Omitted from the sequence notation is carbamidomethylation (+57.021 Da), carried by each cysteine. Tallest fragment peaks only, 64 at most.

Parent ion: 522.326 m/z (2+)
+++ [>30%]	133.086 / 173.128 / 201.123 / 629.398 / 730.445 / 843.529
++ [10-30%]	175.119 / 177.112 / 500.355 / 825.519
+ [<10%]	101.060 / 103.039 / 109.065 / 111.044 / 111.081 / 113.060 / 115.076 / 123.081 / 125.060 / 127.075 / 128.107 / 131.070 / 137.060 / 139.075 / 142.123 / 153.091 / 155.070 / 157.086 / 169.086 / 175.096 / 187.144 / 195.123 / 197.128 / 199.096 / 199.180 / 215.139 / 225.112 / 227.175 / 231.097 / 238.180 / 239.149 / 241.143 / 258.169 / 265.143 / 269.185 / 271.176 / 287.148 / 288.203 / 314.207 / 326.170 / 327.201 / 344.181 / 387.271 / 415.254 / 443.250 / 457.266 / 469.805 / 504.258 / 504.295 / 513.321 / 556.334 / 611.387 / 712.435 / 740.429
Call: SLLTELVLR
Chance of being right: 99%
Could also be: none close
Chemical formula: C47H86N12O14; Calculated monoisotopic mass: 1042.6386 Da; Matched intensity: 77%; Bond coverage: 7 of 8; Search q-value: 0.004; Species: Homo sapiens; Observed mass: 1042.637 Da; Termini: one end was not made by the enzyme; Residues whose order the peaks leave open: S1-L2
Matched peaks:
m/z 175.119: y1
m/z 288.203: y2
m/z 387.271: y3
m/z 500.355: y4
m/z 629.398: y5
m/z 730.445: y6
m/z 843.529: y7
m/z 201.123: b2
m/z 314.207: b3
m/z 415.254: b4
m/z 271.176: y2-NH3
m/z 611.387: y5-H2O
m/z 712.435: y6-H2O
m/z 825.519: y7-H2O
m/z 469.805: y8-H2O++
m/z 173.128: a2
m/z 513.321: p-H2O++
m/z 187.144: internal LT-CO
m/z 197.128: internal LT-H2O
m/z 199.180: internal LL-CO
m/z 215.139: internal LT
m/z 227.175: internal LL
m/z 231.097: internal TE
m/z 326.170: internal LTE-H2O
m/z 344.181: internal LTE
m/z 443.250: internal TELV
m/z 457.266: internal LLTE

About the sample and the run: Organism(s): Homo sapiens. Sample details: strain: U2OS; material: cell lysate pull-down (bound fraction); extract: nanotrap immunoprecipitation. The digestion used trypsin. Instrument used: Q Exactive HF. Fragment m/z values are singly charged equivalents where a charge could be assigned, and as recorded otherwise.